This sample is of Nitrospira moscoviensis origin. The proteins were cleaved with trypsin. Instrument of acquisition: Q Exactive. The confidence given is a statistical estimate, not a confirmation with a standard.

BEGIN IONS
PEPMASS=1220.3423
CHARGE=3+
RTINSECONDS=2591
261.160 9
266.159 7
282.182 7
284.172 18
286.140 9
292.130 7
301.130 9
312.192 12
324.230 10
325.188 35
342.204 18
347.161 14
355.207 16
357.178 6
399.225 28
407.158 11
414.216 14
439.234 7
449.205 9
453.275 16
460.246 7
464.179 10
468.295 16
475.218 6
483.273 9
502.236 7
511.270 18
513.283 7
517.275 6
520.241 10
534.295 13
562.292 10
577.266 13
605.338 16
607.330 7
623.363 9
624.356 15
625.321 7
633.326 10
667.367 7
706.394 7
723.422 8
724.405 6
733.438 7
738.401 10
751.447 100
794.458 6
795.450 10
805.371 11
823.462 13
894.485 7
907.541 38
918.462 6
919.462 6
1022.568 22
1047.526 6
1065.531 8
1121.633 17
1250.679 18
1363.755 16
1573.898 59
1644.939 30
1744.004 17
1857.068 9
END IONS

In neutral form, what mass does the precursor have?
3658.005 Da [(m/z − 1.00728) × 3].

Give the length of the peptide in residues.
The peptide has 34 residues.

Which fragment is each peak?
751.45 y7 | 1573.90 y15 | 907.54 y9 | 325.19 internal-LNP | 1644.94 y16 | 399.23 b4 | 1022.57 y10 | 1250.68 y12 | 342.20 b3 | 284.17 y2 | 511.27 internal-PINW | 1744.00 y17 | 1121.63 y11 | 355.21 y3 | 453.28 internal-PIIE | 468.30 y4 | 1363.76 y13 | 624.36 internal-PINWL | 414.22 internal-INW | 534.30 a5 | 407.16 internal-YAGD | 805.37 b8 | 633.33 b6 | 324.23 internal-PII | 562.29 b5 | 261.16 internal-IF | 301.13 internal-NW | 286.14 internal-GDI | 1065.53 b10 | 723.42 internal-PINWLV | 513.28 internal-NWLV | 733.44 y7-H2O | 292.13 internal-GYA | 439.23 internal-NPIN | 667.37 internal-PIIEVD | 282.18 internal-API | 357.18 internal-AGDI | 1047.53 b10-H2O | 919.46 b9 13C | 918.46 b9

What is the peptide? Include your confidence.
DLLGYAGDIFLNPINWLVAPIIEVDGVPSVIAHK
Probability correct: 99%

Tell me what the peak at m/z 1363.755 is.
The peak at m/z 1363.755 belongs to y13, i.e. the last 13 residues (IEVDGVPSVIAHK), charge 1+.